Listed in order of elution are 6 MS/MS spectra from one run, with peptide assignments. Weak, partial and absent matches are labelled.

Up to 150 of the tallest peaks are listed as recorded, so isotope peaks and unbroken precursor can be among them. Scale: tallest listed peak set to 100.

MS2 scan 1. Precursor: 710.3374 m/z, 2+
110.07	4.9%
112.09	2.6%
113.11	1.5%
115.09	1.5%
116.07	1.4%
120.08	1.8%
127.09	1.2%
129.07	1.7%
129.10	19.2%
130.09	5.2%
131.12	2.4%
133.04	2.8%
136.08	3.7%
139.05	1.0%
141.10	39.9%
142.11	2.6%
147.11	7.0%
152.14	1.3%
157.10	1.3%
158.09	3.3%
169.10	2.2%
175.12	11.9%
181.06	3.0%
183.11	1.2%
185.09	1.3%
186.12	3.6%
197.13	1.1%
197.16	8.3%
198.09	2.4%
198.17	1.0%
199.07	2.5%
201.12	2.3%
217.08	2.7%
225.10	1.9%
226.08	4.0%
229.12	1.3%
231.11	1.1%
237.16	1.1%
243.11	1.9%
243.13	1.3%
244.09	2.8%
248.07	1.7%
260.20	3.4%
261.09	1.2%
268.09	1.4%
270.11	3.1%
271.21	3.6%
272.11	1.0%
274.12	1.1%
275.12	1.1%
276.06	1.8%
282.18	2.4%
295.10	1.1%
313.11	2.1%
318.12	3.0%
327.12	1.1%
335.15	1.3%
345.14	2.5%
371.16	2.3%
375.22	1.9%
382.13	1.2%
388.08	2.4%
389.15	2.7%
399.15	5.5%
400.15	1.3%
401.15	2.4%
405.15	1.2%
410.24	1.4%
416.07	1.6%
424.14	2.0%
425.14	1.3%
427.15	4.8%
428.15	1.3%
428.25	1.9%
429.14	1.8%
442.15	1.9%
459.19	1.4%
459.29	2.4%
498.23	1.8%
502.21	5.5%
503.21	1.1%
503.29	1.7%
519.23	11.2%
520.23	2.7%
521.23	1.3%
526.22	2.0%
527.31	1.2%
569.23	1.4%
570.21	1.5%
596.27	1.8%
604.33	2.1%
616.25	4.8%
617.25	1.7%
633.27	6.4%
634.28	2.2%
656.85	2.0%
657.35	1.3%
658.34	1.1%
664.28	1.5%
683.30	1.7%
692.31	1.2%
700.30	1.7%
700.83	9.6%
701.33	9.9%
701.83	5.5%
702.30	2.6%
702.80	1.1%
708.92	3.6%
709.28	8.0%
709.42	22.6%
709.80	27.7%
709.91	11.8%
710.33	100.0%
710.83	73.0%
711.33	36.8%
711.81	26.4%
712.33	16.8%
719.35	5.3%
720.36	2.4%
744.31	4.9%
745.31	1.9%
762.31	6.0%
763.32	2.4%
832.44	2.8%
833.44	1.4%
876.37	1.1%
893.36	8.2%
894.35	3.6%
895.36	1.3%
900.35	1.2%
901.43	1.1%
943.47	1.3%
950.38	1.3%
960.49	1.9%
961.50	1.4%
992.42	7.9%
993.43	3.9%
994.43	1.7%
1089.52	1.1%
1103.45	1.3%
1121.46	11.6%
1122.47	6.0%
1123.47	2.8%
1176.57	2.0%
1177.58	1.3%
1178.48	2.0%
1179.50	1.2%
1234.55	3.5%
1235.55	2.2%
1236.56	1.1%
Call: [Carbamidomethyl]-KIEVMENPSC[Carbamidomethyl]R, probability 0.70; alternatively K[Carbamidomethyl]IEVMENPSC[Carbamidomethyl]R, probability 0.05
The peaks do not settle the modification site.
What each peak is under the best match: 112.09 -> immonium R-NH3; 133.04 -> immonium C(cam); 158.09 -> y1-NH3; 175.12 -> y1; 186.12 -> b1; 271.21 -> a2; 282.18 -> b2-NH3; 318.12 -> y2-NH3; 335.15 -> y2; 405.15 -> y3-NH3; 410.24 -> b3-H2O; 428.25 -> b3; 502.21 -> y4-NH3; 503.21 -> y4-NH3 13C; 519.23 -> y4; 520.23 -> y4 13C; 527.31 -> b4; 616.25 -> y5-NH3; 617.25 -> y5-NH3 13C; 633.27 -> y5; 634.28 -> y5 13C; 701.33 -> parent-H2O++; 701.83 -> parent-H2O++ 13C; 710.33 -> parent++; 710.83 -> parent++ 13C; 711.33 -> parent++ 13C2; 744.31 -> y6-H2O; 745.31 -> y6-H2O 13C; 762.31 -> y6; 763.32 -> y6 13C; 893.36 -> y7; 894.35 -> y7 13C; 895.36 -> y7 13C2; 901.43 -> b7; 992.42 -> y8; 993.43 -> y8 13C; 994.43 -> y8 13C2; 1103.45 -> y9-H2O; 1121.46 -> y9; 1122.47 -> y9 13C; 1123.47 -> y9 13C2; 1234.55 -> y10; 1235.55 -> y10 13C; 1236.56 -> y10 13C2

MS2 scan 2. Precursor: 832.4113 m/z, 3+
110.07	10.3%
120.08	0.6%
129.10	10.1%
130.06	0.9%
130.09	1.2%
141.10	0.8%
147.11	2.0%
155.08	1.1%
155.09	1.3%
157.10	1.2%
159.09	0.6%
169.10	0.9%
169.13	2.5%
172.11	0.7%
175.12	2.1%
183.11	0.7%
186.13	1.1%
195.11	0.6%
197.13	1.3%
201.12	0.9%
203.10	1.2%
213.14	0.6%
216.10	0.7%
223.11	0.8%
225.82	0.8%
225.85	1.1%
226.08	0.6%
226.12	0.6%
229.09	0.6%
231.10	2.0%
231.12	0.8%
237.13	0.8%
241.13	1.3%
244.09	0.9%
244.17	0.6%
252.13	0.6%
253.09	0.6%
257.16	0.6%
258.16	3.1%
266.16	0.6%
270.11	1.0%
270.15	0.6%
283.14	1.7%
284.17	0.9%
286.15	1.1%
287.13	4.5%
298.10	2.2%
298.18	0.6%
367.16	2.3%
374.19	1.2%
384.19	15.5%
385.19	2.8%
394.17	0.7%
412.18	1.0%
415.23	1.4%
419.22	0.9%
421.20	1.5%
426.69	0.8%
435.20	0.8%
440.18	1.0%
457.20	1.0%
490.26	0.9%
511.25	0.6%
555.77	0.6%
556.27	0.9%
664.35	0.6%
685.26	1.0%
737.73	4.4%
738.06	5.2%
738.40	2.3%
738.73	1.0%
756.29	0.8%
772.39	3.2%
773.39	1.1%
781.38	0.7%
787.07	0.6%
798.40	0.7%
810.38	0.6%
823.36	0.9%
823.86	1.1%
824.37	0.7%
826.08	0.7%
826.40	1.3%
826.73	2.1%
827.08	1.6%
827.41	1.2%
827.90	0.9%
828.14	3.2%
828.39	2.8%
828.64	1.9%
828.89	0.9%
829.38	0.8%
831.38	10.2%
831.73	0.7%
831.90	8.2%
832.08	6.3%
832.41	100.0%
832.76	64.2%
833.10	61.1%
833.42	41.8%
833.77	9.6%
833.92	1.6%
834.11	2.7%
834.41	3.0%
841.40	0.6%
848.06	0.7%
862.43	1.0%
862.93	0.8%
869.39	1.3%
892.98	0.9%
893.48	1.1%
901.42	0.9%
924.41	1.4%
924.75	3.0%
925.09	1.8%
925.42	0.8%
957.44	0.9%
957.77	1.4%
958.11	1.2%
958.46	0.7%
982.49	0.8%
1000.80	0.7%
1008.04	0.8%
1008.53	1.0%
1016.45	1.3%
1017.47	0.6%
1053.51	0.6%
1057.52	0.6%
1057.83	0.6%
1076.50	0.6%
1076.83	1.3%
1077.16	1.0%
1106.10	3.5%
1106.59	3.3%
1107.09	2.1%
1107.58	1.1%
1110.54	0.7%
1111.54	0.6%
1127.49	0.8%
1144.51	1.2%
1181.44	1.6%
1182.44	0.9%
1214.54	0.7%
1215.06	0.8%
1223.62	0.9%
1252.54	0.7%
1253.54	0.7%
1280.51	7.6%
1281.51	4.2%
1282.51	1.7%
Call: HC[Carbamidomethyl]SK[Carbamidomethyl]DALLAGLKQDEPGQAGSQK, probability 0.60; alternatively HC[Carbamidomethyl]SKD[Carbamidomethyl]ALLAGLKQDEPGQAGSQK, probability 0.10
The peaks do not settle the modification site.
What each peak is under the best match: 110.07 -> immonium H; 129.10 -> y1-H2O; 130.09 -> y1-NH3; 147.11 -> y1; 216.10 -> internal AGS; 257.16 -> y2-H2O; 270.11 -> a2; 283.14 -> internal PGQ; 298.10 -> b2; 412.18 -> internal EPGQ; 419.22 -> y4; 426.69 -> b7-NH3++; 435.20 -> b7++; 490.26 -> y5; 555.77 -> b10++; 685.26 -> b5; 756.29 -> b6; 772.39 -> y8; 773.39 -> y8 13C; 826.40 -> parent-H2O+++; 826.73 -> parent-H2O+++ 13C; 832.41 -> parent+++; 841.40 -> a7; 862.43 -> b15++; 862.93 -> b15++ 13C; 869.39 -> b7; 901.42 -> y9; 982.49 -> b8; 1016.45 -> y10; 1053.51 -> b9; 1110.54 -> b10; 1111.54 -> b10 13C; 1127.49 -> y11-NH3; 1144.51 -> y11; 1223.62 -> b11

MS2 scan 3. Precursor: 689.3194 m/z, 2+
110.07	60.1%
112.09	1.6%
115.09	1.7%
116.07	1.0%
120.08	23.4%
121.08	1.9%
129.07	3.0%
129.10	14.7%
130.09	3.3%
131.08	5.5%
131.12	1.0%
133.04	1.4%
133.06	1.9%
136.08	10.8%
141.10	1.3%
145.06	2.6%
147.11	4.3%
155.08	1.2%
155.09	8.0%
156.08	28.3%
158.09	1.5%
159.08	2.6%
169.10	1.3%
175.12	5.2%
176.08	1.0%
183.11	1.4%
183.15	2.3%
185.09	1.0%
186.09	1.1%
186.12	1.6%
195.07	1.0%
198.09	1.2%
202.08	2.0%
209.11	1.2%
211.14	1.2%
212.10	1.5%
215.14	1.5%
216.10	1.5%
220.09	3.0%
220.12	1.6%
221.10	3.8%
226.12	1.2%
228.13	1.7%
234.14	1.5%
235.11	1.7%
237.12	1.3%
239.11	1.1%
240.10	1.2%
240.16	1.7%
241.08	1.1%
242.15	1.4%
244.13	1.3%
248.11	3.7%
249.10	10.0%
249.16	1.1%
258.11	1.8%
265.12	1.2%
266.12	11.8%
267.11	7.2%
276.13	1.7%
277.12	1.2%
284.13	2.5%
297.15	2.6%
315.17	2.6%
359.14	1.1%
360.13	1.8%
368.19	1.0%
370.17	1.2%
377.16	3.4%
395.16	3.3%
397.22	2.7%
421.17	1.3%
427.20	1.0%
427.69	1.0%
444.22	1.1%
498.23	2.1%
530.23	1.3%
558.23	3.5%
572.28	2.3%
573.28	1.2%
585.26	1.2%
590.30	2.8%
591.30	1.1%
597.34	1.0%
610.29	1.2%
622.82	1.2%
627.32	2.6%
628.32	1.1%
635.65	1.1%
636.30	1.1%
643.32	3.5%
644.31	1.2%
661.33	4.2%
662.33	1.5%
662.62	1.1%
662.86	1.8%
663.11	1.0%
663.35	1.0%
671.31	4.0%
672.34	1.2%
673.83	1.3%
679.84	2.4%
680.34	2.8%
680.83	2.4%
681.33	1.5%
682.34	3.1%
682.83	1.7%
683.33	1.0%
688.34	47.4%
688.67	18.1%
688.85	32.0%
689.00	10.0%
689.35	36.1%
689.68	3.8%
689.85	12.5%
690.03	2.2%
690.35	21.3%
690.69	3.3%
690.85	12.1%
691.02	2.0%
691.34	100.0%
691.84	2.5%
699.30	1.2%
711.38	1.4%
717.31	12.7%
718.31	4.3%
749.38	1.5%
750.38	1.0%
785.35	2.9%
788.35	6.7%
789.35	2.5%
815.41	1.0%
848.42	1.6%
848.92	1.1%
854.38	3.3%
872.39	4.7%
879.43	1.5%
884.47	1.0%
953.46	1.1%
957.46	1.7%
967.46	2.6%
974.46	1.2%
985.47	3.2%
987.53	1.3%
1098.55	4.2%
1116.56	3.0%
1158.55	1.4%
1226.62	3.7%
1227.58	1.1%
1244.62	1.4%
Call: AGFQSVAPSGGAGASGG, probability 0.85
Molecular formula: C57H88N18O22
Calculated monoisotopic mass: 1376.6321 Da
Bond coverage: 7 of 16
Protein: SWI/SNF-related matrix-associated actin-dependent regulator of chromatin subfamily D member 1 (SMARCD1, Q96GM5)
Specificity: one end was not made by the enzyme
Order taken from the database: A1-G2, S5-V6, P8-A14
What each peak is: 120.08 -> immonium F; 121.08 -> immonium F 13C; 129.07 -> b2; 133.06 -> y2; 202.08 -> y3-H2O; 220.09 -> y3; 276.13 -> b3; 572.28 -> b6-H2O; 590.30 -> b6; 591.30 -> b6 13C; 643.32 -> b7-H2O; 661.33 -> b7; 662.33 -> b7 13C; 699.30 -> y10-H2O; 717.31 -> y10; 718.31 -> y10 13C; 788.35 -> y11; 789.35 -> y11 13C; 974.46 -> y13; 1158.55 -> b14; 1227.58 -> b15-H2O

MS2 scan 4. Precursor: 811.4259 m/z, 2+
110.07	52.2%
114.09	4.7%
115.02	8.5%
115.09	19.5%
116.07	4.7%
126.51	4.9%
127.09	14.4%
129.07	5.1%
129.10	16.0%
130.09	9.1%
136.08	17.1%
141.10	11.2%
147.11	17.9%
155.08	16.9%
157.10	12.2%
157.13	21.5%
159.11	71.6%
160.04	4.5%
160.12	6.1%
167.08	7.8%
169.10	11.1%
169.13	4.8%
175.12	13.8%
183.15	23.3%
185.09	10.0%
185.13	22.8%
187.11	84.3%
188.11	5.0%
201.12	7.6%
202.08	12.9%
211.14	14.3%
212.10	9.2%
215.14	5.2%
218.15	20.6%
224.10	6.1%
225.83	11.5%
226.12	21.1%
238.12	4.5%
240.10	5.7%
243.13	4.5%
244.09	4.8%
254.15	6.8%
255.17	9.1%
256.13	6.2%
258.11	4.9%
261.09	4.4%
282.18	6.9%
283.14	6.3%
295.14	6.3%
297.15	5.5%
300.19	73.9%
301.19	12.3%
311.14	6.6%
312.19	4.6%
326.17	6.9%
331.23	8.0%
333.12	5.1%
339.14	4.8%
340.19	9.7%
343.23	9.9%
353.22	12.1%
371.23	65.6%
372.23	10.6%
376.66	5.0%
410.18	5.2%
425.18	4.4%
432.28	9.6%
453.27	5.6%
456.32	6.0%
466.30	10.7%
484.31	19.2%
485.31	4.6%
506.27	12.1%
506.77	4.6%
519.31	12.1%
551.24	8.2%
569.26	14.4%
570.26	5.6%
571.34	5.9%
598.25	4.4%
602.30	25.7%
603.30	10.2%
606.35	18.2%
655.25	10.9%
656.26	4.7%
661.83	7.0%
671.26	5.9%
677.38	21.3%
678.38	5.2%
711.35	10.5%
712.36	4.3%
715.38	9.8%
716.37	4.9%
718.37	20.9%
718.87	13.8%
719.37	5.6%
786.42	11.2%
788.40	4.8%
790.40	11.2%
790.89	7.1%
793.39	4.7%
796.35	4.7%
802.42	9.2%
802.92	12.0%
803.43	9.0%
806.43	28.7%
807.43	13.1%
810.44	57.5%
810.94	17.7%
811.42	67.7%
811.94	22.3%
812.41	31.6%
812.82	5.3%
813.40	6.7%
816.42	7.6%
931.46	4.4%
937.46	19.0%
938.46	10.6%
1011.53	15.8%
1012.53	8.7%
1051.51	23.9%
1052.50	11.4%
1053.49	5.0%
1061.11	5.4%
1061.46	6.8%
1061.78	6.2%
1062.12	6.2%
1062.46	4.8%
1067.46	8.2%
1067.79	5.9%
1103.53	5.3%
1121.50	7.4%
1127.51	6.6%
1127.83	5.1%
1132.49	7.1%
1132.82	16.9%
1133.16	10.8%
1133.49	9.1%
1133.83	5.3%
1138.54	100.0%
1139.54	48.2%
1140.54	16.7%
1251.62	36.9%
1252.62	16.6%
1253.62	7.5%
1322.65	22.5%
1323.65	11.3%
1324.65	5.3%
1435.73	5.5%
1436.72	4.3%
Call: SVLAISNMEASSTLAK, probability 0.99
Molecular formula: C68H120N18O25S
Calculated monoisotopic mass: 1620.8393 Da
Bond coverage: 14 of 15
Protein: AT-rich interactive domain-containing protein 2 (ARID2, Q68CP9)
Specificity: one end was not made by the enzyme
Order taken from the database: S1-V2
What each peak is: 129.10 -> y1-H2O; 130.09 -> y1-NH3; 147.11 -> y1; 157.13 -> internal LA-CO; 159.11 -> a2; 160.12 -> a2 13C; 169.10 -> b2-H2O; 185.13 -> internal LA; 187.11 -> b2; 188.11 -> b2 13C; 201.12 -> y2-NH3; 202.08 -> internal SN; 215.14 -> internal TL; 218.15 -> y2; 261.09 -> internal ME; 282.18 -> b3-H2O; 300.19 -> b3; 301.19 -> b3 13C; 331.23 -> y3; 333.12 -> internal SNM; 343.23 -> a4; 353.22 -> b4-H2O; 371.23 -> b4; 372.23 -> b4 13C; 432.28 -> y4; 456.32 -> a5; 466.30 -> b5-H2O; 484.31 -> b5; 519.31 -> y5; 571.34 -> b6; 606.35 -> y6; 661.83 -> y13++; 677.38 -> y7; 678.38 -> y7 13C; 718.37 -> y14++; 718.87 -> y14++ 13C; 719.37 -> y14++ 13C2; 802.42 -> parent-H2O++; 802.92 -> parent-H2O++ 13C; 803.43 -> parent-H2O++ 13C2; 806.43 -> y8; 807.43 -> y8 13C; 816.42 -> b8; 937.46 -> y9; 938.46 -> y9 13C; 1051.51 -> y10; 1052.50 -> y10 13C; 1103.53 -> b11; 1121.50 -> y11-NH3; 1138.54 -> y11; 1139.54 -> y11 13C; 1140.54 -> y11 13C2; 1251.62 -> y12; 1252.62 -> y12 13C; 1253.62 -> y12 13C2; 1322.65 -> y13; 1323.65 -> y13 13C; 1324.65 -> y13 13C2; 1435.73 -> y14

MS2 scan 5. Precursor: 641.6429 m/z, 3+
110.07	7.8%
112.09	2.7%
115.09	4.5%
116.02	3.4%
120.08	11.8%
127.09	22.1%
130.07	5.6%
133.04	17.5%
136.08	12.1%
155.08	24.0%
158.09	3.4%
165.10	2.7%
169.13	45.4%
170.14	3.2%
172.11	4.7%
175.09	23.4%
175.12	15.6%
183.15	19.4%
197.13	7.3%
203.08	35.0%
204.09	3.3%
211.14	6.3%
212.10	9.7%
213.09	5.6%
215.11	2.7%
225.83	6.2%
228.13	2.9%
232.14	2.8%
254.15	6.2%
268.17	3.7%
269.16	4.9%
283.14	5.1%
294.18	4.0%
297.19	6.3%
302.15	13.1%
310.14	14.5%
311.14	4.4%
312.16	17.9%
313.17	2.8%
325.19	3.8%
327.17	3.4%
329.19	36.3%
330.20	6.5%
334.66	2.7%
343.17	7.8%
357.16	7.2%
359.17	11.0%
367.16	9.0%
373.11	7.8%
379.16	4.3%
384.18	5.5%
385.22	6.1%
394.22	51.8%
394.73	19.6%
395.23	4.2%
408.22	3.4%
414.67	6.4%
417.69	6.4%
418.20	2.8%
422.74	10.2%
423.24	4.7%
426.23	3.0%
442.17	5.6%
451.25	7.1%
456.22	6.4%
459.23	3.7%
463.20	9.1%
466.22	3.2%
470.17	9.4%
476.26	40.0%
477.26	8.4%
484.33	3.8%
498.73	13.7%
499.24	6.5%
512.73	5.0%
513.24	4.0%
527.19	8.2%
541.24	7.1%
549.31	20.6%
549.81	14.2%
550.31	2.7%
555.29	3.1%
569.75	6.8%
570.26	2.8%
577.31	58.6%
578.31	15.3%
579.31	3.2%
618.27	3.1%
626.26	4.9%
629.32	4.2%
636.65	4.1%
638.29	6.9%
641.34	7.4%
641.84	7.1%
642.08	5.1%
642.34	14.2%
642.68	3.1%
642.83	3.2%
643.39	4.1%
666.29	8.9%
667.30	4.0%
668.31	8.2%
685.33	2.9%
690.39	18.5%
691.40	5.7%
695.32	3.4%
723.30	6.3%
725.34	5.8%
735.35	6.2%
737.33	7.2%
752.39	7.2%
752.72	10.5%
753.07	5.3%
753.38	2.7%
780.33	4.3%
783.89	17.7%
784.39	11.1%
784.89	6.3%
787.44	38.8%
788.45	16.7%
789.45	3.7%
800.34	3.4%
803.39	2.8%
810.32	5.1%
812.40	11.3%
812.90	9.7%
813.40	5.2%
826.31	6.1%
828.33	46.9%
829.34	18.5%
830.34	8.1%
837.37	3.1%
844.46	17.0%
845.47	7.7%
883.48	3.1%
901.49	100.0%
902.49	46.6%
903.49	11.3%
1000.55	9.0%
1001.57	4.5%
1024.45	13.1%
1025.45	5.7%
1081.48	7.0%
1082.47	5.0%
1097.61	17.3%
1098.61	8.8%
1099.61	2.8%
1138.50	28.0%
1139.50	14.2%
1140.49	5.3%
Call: no reliable match

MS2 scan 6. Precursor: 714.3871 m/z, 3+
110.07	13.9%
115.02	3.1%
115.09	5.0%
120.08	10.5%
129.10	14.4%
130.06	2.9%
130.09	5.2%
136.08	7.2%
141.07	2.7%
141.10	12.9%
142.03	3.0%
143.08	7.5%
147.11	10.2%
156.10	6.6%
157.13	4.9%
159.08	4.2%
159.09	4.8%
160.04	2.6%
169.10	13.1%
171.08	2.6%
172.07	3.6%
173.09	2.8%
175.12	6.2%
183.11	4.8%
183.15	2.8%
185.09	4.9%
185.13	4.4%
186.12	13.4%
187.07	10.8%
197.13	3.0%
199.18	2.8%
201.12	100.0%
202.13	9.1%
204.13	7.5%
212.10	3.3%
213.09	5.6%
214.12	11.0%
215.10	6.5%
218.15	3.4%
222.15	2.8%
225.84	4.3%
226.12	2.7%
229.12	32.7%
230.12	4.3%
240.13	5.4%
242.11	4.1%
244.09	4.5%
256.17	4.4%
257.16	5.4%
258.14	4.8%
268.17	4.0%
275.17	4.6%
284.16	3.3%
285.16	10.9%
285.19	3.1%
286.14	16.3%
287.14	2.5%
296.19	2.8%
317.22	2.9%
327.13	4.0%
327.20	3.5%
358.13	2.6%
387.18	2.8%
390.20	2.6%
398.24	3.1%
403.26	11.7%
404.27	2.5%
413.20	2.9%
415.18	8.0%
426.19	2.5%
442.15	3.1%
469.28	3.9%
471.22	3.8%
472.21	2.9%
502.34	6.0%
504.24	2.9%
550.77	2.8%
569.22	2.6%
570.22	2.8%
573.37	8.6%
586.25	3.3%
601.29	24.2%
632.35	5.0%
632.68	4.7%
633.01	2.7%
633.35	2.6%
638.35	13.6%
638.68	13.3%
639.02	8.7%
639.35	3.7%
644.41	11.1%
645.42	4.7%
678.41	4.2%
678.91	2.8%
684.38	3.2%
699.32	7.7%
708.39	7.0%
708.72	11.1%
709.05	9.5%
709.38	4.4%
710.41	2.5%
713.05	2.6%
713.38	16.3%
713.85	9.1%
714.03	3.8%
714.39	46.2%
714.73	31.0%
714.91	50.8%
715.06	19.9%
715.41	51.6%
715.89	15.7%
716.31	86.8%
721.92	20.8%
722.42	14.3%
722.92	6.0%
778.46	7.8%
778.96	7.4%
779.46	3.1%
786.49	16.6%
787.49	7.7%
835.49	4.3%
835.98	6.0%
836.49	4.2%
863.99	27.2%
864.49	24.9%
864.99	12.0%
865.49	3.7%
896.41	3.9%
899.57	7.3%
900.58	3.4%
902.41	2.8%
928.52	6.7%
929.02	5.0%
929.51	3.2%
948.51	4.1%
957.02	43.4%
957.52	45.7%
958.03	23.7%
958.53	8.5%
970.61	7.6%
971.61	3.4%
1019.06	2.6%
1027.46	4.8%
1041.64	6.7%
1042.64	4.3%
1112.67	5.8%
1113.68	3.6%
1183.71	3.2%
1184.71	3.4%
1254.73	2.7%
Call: DIGEGNLSTAAAAALAAAAVK[Carbamidomethyl]AK, probability 0.40; alternatively DIGEGNLSTAAAAALAAAAVKAK[Carbamidomethyl], probability 0.15
The peaks do not settle the modification site.
What each peak is under the best match: 115.09 -> internal AA-CO; 129.10 -> y1-H2O; 130.09 -> y1-NH3; 143.08 -> internal AA; 147.11 -> y1; 157.13 -> internal AL-CO; 159.08 -> internal GE-CO; 172.07 -> internal GN; 173.09 -> internal TA; 185.13 -> internal AL; 187.07 -> internal GE; 201.12 -> a2; 202.13 -> a2 13C; 214.12 -> internal AAA; 218.15 -> y2; 229.12 -> b2; 230.12 -> b2 13C; 244.09 -> internal GEG; 256.17 -> internal AAL; 257.16 -> internal K[Carbamidomethyl]A; 258.14 -> a3; 285.16 -> internal GNL; 285.19 -> internal VK[Carbamidomethyl]; 286.14 -> b3; 287.14 -> b3 13C; 327.20 -> internal AAAL; 387.18 -> a4; 403.26 -> y3; 404.27 -> y3 13C; 415.18 -> b4; 472.21 -> b5; 502.34 -> y4; 569.22 -> b6-NH3; 573.37 -> y5; 586.25 -> b6; 638.35 -> y21+++; 638.68 -> y21+++ 13C; 639.02 -> y21+++ 13C2; 639.35 -> y21+++ 13C3; 644.41 -> y6; 645.42 -> y6 13C; 678.41 -> y15++; 678.91 -> y15++ 13C; 699.32 -> b7; 708.39 -> parent-H2O+++; 708.72 -> parent-NH3+++; 709.05 -> parent-NH3+++ 13C; 709.38 -> parent-NH3+++ 13C2; 714.39 -> parent+++; 714.73 -> parent+++ 13C; 715.06 -> parent+++ 13C2; 721.92 -> y16++; 722.42 -> y16++ 13C; 722.92 -> y16++ 13C2; 778.46 -> y17++; 778.96 -> y17++ 13C; 779.46 -> y17++ 13C2; 786.49 -> y8; 787.49 -> y8 13C; 835.49 -> y18++; 863.99 -> y19++; 864.49 -> y19++ 13C; 864.99 -> y19++ 13C2; 865.49 -> y19++ 13C3; 899.57 -> y9; 900.58 -> y9 13C; 928.52 -> y20++; 929.02 -> y20++ 13C; 929.51 -> y20++ 13C2; 948.51 -> y21-NH3++; 957.02 -> y21++; 957.52 -> y21++ 13C; 958.03 -> y21++ 13C2; 958.53 -> y21++ 13C3; 970.61 -> y10; 971.61 -> y10 13C; 1041.64 -> y11; 1042.64 -> y11 13C; 1112.67 -> y12; 1113.68 -> y12 13C; 1183.71 -> y13; 1184.71 -> y13 13C; 1254.73 -> y14

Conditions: This sample is of Homo sapiens origin. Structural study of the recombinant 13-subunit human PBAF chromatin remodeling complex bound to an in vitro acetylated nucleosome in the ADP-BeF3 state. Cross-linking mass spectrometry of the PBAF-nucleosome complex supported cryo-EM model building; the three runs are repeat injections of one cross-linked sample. Protease used: trypsin. Note that the data were acquired on Q Exactive with HCD fragmentation.